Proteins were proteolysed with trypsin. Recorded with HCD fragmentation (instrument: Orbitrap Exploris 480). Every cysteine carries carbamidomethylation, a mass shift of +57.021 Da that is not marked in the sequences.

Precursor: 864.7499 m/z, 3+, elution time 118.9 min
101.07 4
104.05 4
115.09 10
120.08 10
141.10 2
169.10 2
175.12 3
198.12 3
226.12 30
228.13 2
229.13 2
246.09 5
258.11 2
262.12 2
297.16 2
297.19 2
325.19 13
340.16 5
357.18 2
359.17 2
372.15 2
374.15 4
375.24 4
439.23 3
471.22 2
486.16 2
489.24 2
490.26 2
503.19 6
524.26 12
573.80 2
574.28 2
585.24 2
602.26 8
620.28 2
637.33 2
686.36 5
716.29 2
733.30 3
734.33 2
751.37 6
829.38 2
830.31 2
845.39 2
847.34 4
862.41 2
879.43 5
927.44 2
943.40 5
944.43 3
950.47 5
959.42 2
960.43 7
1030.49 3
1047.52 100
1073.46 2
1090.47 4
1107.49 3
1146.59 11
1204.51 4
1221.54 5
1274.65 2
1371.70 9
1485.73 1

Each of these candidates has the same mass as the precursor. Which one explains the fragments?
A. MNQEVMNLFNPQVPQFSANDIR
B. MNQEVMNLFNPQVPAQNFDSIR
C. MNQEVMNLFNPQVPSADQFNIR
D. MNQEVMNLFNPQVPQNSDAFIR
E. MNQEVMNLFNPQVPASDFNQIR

Candidate B: MNQEVMNLFNPQVPAQNFDSIR. Count the b and y ions that match: 19 for A, 22 for B, 19 for C, 19 for D and 20 for E.

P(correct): 99%
Identified fragments:
101.07,immonium Q
104.05,immonium M
120.08,immonium F
141.10,int PA-CO
169.10,int PA
175.12,y1
198.12,int PQ-CO
226.12,int PQ
228.13,int NL
246.09,b2
258.11,int QE
262.12,int FN
325.19,int PQV
340.16,int NPQ
357.18,int QEV
359.17,int MNL
372.15,int NQE
374.15,b3
439.23,int NPQV
471.22,int NQEV
486.16,b4-NH3
490.26,y4
503.19,b4
524.26,y9^2+
573.80,y10^2+
585.24,b5-NH3
602.26,b5
637.33,y5
686.36,y12^2+
733.30,b6
751.37,y6
830.31,b7-NH3
847.34,b7
862.41,y7-NH3
879.43,y7
943.40,b8-NH3
950.47,y8
960.43,b8
1030.49,y9-NH3
1047.52,y9
1090.47,b9-NH3
1107.49,b9
1146.59,y10
1204.51,b10-NH3
1221.54,b10
1274.65,y11
1371.70,y12